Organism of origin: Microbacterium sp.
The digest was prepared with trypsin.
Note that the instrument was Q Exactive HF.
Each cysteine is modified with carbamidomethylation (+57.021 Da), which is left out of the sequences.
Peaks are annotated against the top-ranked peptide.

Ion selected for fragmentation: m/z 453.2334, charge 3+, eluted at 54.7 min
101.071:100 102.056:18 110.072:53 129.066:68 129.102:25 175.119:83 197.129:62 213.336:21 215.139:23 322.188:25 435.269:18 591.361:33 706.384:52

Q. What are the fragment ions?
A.
ion	m/z
y1	175.119
y2	322.188
y3	435.269
y5	591.361
y6	706.384
b2	129.066
a2	101.071
imm(E)	102.056
imm(H)	110.072

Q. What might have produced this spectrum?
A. {"GAELSGHDGVLFR": "99%"}